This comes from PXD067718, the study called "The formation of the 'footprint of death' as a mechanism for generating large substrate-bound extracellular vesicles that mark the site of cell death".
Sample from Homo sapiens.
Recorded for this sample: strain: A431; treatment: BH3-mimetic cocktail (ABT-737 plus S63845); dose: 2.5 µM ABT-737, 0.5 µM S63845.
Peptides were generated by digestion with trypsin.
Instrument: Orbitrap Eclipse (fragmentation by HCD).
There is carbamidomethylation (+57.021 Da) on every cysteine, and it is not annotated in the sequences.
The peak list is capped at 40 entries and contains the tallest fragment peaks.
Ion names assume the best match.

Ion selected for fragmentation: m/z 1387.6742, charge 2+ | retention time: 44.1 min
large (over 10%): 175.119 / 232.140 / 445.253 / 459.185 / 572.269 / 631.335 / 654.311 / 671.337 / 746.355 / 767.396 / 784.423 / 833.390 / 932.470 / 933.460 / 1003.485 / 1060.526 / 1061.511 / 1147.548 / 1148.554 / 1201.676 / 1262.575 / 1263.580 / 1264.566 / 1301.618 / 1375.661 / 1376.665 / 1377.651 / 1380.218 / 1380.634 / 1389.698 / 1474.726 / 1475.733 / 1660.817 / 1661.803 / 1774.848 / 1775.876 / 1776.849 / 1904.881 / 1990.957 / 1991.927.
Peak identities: y1 (175.119) | y2 (232.140) | y4 (445.253) | y5 (631.335) | y6 (746.355) | y7 (833.390) | y8 (932.470) | y9 (1003.485) | y10 (1060.526) | y11 (1147.548) | y12 (1262.575) | y13 (1375.661) | y14 (1474.726) | y15 (1660.817) | y16 (1774.848) | y18 (1990.957) | b6 (671.337) | b7 (784.423) | b6-NH3 (654.311) | b7-NH3 (767.396) | int(TDQN) (459.185) | y11 iso1 (1148.554) | y12 iso1 (1263.580) | y13 iso1 (1376.665) | y14 iso1 (1475.733)
Top hit: LVTDQNISENWVIDSGAVSDWNVGR
Match probability: 99%
Competing matches: -
Modified residues: none | Chemical formula: C120H184N34O42 | Calculated mass: 2773.3307 Da | Intensity explained: 67% | Bonds covered: 17 of 24 | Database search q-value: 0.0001 | Protein's organism: Homo sapiens | Stretches of unproven order: L1-N6, S8-E9, N22-V23